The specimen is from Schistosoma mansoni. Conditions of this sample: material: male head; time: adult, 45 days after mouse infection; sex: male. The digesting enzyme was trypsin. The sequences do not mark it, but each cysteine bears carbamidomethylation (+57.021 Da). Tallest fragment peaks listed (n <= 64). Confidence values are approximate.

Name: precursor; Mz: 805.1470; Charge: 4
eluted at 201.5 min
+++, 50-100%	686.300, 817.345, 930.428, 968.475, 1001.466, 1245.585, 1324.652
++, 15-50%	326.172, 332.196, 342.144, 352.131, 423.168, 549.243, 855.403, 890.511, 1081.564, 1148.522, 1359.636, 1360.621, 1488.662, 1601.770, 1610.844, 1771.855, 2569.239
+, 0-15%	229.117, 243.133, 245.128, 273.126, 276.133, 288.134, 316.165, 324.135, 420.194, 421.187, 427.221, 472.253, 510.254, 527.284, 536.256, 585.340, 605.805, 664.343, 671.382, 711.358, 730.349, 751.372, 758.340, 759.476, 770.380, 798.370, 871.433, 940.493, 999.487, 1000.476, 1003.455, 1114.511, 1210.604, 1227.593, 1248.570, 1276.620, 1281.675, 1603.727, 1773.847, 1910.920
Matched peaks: 1245.59 [y10], 1001.47 [y8], 686.30 [y5], 817.35 [y6], 930.43 [y7], 352.13 [b3], 2569.24 [y22], 1771.86 [y15], 332.20 [internal FAL], 1148.52 [y9], 549.24 [y4], 1488.66 [y12], 326.17 [internal PLD], 1359.64 [y11], 423.17 [b4], 1601.77 [y13], 472.25 [b5-CH4SO], 536.26 [b5], 585.34 [b6-CH4SO], 421.19 [y3], 316.17 [internal PFA], 1227.59 [y10-H2O], 245.13 [internal PF], 229.12 [internal LD], 288.13 [b3-CH4SO], 324.14 [a3], 1276.62 [y22-NH3++], 243.13 [internal LE], 427.22 [internal PLDT]
Proposed peptide: GM[Oxidation]FALLPLDTFSHGILENPFALMHQMDR (99%)
Mods: oxidation on M2
Formula: C145H221N37O40S3
Error: +0.9 ppm
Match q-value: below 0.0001
Neutral mass: 3216.559 Da
Stretches of unproven order: G1-F3, P7-H13, G14-I15, M26-R28